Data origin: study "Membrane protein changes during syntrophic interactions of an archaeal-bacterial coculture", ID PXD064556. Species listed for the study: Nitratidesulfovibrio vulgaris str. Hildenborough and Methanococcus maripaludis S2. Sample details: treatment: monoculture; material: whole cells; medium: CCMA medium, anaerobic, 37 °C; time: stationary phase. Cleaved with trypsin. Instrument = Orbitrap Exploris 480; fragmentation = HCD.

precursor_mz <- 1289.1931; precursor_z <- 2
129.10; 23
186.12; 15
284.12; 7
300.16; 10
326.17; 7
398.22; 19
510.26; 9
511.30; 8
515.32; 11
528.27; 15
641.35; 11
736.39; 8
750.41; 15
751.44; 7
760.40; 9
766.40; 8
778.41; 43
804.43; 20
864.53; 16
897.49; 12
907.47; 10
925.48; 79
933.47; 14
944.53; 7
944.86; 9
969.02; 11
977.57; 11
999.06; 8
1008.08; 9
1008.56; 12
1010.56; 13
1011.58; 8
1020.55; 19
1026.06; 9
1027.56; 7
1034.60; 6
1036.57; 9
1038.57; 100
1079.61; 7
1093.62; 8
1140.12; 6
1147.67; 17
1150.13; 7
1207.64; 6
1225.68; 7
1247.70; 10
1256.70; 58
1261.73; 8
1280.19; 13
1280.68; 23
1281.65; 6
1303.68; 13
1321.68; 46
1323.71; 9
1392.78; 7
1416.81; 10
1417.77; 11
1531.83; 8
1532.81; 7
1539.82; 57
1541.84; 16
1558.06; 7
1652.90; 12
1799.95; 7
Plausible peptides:
  EVALDLHFIPADPLLEKLGINME: 99%
PTMs: none
Calculated monoisotopic mass: 2576.3560 Da
Precursor mass error: +6.1 ppm
Backbone bonds with an ion: 13 of 22
From protein: H(2)/formate:CoB-CoM heterodisulfide,ferredoxin reductase subunit B1 (hdrB1, Q6LY38)
Organism: Methanococcus maripaludis
Observed mass: 2576.372 Da
Identified fragments:
804.43 → y7
933.47 → y8
1256.70 → y11
1539.82 → y14
1652.90 → y15
1799.95 → y16
969.02 → y17^2+
300.16 → b3
528.27 → b5
641.35 → b6
778.41 → b7
925.48 → b8
1038.57 → b9
1321.68 → b12
1531.83 → b14
1008.08 → b18^2+
1036.57 → b19^2+
1150.13 → b21^2+
510.26 → b5-H2O
760.40 → b7-H2O
907.47 → b8-H2O
1020.55 → b9-H2O
1303.68 → b12-H2O
999.06 → b18-H2O^2+
1027.56 → b19-H2O^2+
750.41 → a7
897.49 → a8
1280.19 → precursor-H2O^2+
1280.68 → precursor-NH3^2+
284.12 → internal PAD
326.17 → internal DPL
398.22 → internal LHF
511.30 → internal LHFI